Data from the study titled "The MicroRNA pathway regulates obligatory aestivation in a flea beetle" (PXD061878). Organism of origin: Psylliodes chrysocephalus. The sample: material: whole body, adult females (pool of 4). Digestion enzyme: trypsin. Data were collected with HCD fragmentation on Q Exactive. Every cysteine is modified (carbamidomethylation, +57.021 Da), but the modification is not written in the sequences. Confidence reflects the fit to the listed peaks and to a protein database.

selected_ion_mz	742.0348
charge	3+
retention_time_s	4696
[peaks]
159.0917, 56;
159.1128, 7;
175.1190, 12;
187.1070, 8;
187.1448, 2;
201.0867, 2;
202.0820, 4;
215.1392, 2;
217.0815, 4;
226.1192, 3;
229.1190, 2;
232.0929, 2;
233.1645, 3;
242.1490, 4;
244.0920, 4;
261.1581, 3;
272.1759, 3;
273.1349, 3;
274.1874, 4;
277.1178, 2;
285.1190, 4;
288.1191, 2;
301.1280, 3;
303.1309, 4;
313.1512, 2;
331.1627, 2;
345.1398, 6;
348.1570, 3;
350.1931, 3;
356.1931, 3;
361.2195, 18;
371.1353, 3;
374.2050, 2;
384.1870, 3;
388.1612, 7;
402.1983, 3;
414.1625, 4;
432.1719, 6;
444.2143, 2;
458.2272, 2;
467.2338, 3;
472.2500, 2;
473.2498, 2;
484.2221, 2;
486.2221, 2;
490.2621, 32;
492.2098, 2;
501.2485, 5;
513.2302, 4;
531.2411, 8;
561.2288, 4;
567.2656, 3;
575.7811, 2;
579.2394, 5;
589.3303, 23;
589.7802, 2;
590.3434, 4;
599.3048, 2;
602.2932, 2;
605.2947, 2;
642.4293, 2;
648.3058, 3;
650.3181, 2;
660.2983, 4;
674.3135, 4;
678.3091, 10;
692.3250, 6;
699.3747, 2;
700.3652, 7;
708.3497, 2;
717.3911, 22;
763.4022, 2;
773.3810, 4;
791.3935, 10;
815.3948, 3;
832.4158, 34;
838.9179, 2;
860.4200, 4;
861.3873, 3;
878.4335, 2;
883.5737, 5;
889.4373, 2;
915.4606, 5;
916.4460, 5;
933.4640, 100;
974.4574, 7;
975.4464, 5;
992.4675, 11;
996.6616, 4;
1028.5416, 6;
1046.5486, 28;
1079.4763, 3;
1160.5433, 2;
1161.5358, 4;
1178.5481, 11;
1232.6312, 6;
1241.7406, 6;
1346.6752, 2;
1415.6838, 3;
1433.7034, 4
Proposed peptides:
1) VSGSAEFISNWLTDQVESVR: firm
Modified residues: none
Formula: C97H150N26O34
Monoisotopic mass: 2223.0808 Da
Explained intensity: 84%
Bonds covered: 17 of 19
Protein match: NodB homology domain-containing protein (PSYICH_LOCUS74, A0A9P0CCV0)
Protein's organism: Psylliodes chrysocephalus
Precursor neutral mass: 2223.083 Da
Stretches of unproven order: V1-S2, G3-S4
Identified fragments: 159.0917 immonium W, 159.1128 a2, 175.1190 y1, 187.1070 b2, 187.1448 internal LT-CO, 201.0867 internal AE, 202.0820 internal SN, 215.1392 internal LT, 217.0815 internal TD, 226.1192 b3-H2O, 229.1190 internal VE, 232.0929 internal SGS, 233.1645 internal FI-CO, 244.0920 internal DQ, 261.1581 internal FI, 273.1349 internal NW-CO, 274.1874 y2, 277.1178 internal EF, 288.1191 internal SAE, 301.1280 internal NW, 303.1309 internal SGSA, 313.1512 b4-H2O, 331.1627 b4, 345.1398 internal TDQ, 348.1570 internal AEF, 350.1931 y6-H2O^2, 361.2195 y3, 374.2050 a5, 384.1870 b5-H2O, 388.1612 internal SNW, 402.1983 b5, 458.2272 y8-H2O^2, 467.2338 y8^2, 472.2500 y4-H2O, 490.2621 y4, 501.2485 internal ISNW, 513.2302 b6-H2O, 531.2411 b6, 589.3303 y5, 650.3181 a7, 660.2983 b7-H2O, 678.3091 b7, 699.3747 y6-H2O, 700.3652 y6-NH3, 708.3497 y12-H2O^2, 717.3911 y6, 763.4022 a8, 773.3810 b8-H2O, 791.3935 b8, 815.3948 y7-NH3, 832.4158 y7, 838.9179 y14-NH3^2, 860.4200 b9-H2O, 878.4335 b9, 915.4606 y8-H2O, 916.4460 y8-NH3, 933.4640 y8, 974.4574 b10-H2O, 975.4464 b10-NH3, 992.4675 b10, 1028.5416 y9-H2O, 1046.5486 y9, 1160.5433 b11-H2O, 1178.5481 b11, 1232.6312 y10, 1346.6752 y11, 1415.6838 y12-H2O, 1433.7034 y12